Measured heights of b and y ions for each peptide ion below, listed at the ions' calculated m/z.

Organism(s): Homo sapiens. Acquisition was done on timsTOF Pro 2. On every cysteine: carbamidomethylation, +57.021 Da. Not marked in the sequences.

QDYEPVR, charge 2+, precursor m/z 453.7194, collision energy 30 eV
244.093 = 57 b2
371.240 = 67 y3
407.156 = 26 b3
500.283 = 58 y4
633.251 = 51 b5
663.346 = 100 y5
732.320 = 35 b6
778.373 = 65 y6

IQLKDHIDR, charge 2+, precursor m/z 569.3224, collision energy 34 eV
242.150 = 53 b2
355.234 = 69 b3
540.289 = 22 y4
655.316 = 63 y5
735.415 = 100 b6
783.411 = 79 y6
896.495 = 68 y7
1024.553 = 41 y8

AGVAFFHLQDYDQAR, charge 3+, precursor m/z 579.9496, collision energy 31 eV
228.134 = 21 b3
246.156 = 23 y2
299.171 = 18 b4
374.215 = 52 y3
489.242 = 21 y4
573.270 = 71 y9^2+
646.805 = 22 y10^2+
652.305 = 31 y5
720.339 = 29 y11^2+
730.367 = 17 b7
755.857 = 100 y12^2+
767.332 = 36 y6
805.392 = 16 y13^2+
833.902 = 36 y14^2+
895.390 = 27 y7
1008.474 = 59 y8
1086.537 = 7 b10
1145.533 = 17 y9
1292.602 = 11 y10

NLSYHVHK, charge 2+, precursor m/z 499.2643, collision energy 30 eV
520.299 = 59 y4
615.289 = 27 b5
683.362 = 86 y5
714.357 = 80 b6
770.394 = 100 y6
851.416 = 49 b7

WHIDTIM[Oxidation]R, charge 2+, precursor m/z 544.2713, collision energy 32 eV
324.146 = 80 b2
435.238 = 69 y3
437.230 = 70 b3
536.286 = 100 y4
653.304 = 97 b5
764.397 = 53 y6
766.388 = 99 b6
901.456 = 62 y7
913.424 = 74 b7

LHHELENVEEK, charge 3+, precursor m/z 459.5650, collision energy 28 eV
276.155 = 55 y2
380.193 = 35 b6^2+
388.209 = 100 b3
405.198 = 53 y3
437.214 = 74 b7^2+
486.749 = 81 b8^2+
504.266 = 82 y4
517.252 = 77 b4
563.772 = 77 y9^2+
618.309 = 52 y5
630.336 = 90 b5
632.302 = 86 y10^2+
747.352 = 38 y6
759.378 = 56 b6
860.436 = 34 y7
873.421 = 51 b7
972.490 = 8 b8
989.479 = 77 y8

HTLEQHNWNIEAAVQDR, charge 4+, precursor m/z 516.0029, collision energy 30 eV
290.146 = 57 y2
418.204 = 69 y3
430.704 = 70 b7^2+
481.241 = 45 b4
517.273 = 46 y4
523.744 = 64 b8^2+
580.765 = 88 b9^2+
588.310 = 72 y5
637.307 = 100 b10^2+
659.347 = 63 y6
701.829 = 77 b11^2+
737.347 = 78 b12^2+
746.358 = 43 b6
788.390 = 21 y7
860.401 = 75 b7
1015.517 = 14 y9
1046.480 = 62 b8
1160.523 = 41 b9

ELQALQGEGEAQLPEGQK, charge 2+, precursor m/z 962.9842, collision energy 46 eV
332.193 = 45 y3
442.230 = 16 b4
558.288 = 52 y5
671.372 = 8 y6
740.394 = 50 b7
799.431 = 27 y7
869.436 = 100 b8
870.468 = 19 y8
1055.500 = 56 b10
1056.532 = 54 y10
1126.537 = 47 b11
1242.596 = 48 y12
1367.680 = 25 b13
1370.655 = 54 y13
1483.739 = 30 y14